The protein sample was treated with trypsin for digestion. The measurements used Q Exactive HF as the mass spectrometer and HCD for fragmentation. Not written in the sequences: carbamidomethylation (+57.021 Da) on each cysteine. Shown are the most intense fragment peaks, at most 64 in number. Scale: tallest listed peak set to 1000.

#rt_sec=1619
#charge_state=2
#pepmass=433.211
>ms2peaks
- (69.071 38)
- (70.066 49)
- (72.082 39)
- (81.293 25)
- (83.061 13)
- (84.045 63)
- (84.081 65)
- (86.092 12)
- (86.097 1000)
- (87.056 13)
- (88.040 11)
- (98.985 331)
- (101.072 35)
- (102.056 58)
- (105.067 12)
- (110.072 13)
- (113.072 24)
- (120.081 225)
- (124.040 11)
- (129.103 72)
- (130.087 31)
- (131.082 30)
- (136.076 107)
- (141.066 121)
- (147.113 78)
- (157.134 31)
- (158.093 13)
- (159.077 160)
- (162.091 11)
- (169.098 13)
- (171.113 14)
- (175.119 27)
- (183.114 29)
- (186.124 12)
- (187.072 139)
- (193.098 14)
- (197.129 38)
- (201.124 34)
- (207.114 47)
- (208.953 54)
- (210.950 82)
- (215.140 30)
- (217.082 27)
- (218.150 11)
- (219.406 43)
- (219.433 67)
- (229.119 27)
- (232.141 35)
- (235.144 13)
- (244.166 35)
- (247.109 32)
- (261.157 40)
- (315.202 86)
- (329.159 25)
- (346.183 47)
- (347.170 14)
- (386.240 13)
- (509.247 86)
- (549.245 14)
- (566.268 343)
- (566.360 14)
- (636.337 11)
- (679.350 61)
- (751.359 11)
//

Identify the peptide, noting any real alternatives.
GEIGYNGR
Probability correct: 99%

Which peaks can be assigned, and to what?
y(1): 175.119
y(2): 232.141
y(3): 346.183
y(4): 509.247
y(5): 566.268
y(6): 679.350
b(2): 187.072
y(1)-NH3: 158.093
y(3)-NH3: 329.159
y(5)-NH3: 549.245
a(2): 159.077
internal-IG: 171.113
imm E-H2O: 84.045
imm L/I: 86.097
imm N: 87.056
imm E: 102.056
imm Y: 136.076

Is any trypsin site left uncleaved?
No.

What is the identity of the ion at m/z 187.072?
mz=187.072; ion=b(2); description=the first 2 residues (GE), charge 1+

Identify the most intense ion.
It is imm L/I at m/z 86.097: the immonium ion of leucine or isoleucine.